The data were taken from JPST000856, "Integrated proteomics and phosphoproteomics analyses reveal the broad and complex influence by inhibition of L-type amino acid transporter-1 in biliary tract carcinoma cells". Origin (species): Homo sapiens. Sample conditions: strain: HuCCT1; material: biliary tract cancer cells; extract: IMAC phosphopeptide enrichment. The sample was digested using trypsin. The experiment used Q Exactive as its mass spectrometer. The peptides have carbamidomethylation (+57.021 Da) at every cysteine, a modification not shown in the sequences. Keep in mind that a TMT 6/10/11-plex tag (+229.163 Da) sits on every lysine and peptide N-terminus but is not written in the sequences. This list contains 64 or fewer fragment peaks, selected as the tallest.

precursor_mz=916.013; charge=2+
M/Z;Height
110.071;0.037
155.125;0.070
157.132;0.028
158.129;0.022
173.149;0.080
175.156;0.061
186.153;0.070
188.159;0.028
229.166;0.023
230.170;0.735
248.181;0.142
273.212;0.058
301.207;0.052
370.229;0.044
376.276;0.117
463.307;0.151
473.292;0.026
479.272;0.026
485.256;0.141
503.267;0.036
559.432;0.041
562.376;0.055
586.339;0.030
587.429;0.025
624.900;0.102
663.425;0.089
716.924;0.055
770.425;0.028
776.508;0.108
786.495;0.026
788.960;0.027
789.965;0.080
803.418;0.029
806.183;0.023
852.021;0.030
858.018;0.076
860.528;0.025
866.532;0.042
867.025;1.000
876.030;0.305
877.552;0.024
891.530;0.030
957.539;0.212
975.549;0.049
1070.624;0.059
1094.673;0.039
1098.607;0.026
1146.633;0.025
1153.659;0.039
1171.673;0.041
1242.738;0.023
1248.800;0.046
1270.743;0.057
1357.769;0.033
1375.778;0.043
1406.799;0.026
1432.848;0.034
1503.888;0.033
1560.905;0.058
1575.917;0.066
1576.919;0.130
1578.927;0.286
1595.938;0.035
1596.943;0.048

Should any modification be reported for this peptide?
Yes, the peptide has phosphorylation on S2.

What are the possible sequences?
AS(ph)DKDITVSK
Conf.: 99%

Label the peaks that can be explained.
376.276 → y1+
463.307 → y2+
562.376 → y3+
663.425 → y4+
776.508 → y5+
891.530 → y6+
1248.800 → y7+
624.900 → y7++
301.207 → b1+
1432.848 → y9-H3PO4+
716.924 → y9-H3PO4++
370.229 → b2-H3PO4+
485.256 → b3-H3PO4+
957.539 → b5-H3PO4+
479.272 → b5-H3PO4++
1070.624 → b6-H3PO4+
1171.673 → b7-H3PO4+
586.339 → b7-H3PO4++
1270.743 → b8-H3PO4+
1357.769 → b9-H3PO4+
273.212 → a1+
867.025 → prec-H3PO4++
473.292 → internal DK
230.170 → whole tag